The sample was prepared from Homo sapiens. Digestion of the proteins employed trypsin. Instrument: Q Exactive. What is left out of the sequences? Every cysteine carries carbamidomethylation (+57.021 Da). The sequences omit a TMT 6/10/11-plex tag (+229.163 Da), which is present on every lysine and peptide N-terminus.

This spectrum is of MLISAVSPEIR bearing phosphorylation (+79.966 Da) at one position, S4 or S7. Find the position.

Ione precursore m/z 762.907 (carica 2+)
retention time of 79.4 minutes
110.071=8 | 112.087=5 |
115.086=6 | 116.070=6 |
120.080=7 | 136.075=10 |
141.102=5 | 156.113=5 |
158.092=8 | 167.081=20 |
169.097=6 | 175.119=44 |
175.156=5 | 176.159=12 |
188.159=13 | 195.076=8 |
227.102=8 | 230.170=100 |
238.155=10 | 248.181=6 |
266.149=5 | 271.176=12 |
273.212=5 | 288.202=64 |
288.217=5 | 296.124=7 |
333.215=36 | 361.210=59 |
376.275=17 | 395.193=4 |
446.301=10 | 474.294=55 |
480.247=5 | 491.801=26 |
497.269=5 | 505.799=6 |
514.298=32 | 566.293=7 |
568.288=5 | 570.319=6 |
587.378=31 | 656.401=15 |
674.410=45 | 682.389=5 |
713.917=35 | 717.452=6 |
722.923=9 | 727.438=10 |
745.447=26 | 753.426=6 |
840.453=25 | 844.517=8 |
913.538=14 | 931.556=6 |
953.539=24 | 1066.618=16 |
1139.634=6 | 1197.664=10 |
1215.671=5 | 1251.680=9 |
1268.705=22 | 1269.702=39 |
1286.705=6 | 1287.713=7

On the basis of b4 at 674.410, b5 at 745.447 and b6 at 844.517, the site that fits is S7, not S4. The modification is placed on S7, which gives MLISAVS(ph)PEIR.

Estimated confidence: 99%
Peak annotations:
230.170	cleaved tag
288.202	y2
361.210	b1
474.294	b2
674.410	b4
175.119	y1
333.215	a1
713.917	p-H3PO4²⁺
514.298	y4
587.378	b3
745.447	b5
840.453	y8-H3PO4
953.539	y9-H3PO4
1066.618	y10-H3PO4
656.401	b4-H2O
913.538	b7-H3PO4
271.176	y2-NH3
727.438	b5-H2O
446.301	a2
158.092	y1-NH3
227.102	internal PE
844.517	b6
1139.634	b9-H3PO4
717.452	a5
753.426	y7-H3PO4
497.269	y4-NH3
112.087	R-NH3 immonium
682.389	y6-H3PO4